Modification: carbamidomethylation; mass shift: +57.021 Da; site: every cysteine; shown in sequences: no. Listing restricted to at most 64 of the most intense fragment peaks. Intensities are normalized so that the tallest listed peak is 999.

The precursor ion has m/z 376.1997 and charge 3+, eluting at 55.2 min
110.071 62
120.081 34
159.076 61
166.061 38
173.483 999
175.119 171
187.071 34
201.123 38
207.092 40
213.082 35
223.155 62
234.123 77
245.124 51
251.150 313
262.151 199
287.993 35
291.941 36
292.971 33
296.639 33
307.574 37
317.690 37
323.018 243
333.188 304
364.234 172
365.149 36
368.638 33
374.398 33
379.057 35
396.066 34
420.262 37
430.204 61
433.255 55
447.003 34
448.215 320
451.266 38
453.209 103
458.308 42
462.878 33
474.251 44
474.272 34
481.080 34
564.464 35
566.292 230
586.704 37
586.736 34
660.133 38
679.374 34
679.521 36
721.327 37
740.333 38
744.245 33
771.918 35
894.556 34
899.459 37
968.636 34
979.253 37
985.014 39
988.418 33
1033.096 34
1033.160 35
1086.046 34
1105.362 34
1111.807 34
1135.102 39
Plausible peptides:
1. LHLSDLDASR: very strong, 99%
Modified residues: none
Chemical formula: C47H79N15O17
Calculated mass: 1125.5778 Da
Precursor error: -0.5 ppm
Explained intensity: 45%
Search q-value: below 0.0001
From protein: Uncharacterized protein (CHLRE_12g549852v5, A0A2K3D735)
Organism: Chlamydomonas reinhardtii
Observed mass: 1125.577 Da
Stretches of unproven order: L1-H2
Peak identities: 110.071 is Imm-H, 159.076 is int. AS, 175.119 is y_1, 187.071 is int. DA, 201.123 is int. LS, 223.155 is a_2, 245.124 is y_2-NH3, 251.150 is b_2, 262.151 is y_2, 333.188 is y_3, 364.234 is b_3, 430.204 is y_4-H2O, 433.255 is b_4-H2O, 448.215 is y_4, 451.266 is b_4, 453.209 is int. HLSD, 566.292 is b_5, 679.374 is b_6

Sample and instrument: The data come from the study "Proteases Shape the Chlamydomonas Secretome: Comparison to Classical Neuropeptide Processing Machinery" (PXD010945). Species sampled: Chlamydomonas reinhardtii. Sample details: material: soluble secretome of mating gametes; extract: SDS-PAGE gel slice, tryptic digest. Protease: trypsin. MS instrument: Orbitrap Fusion | fragmentation: HCD.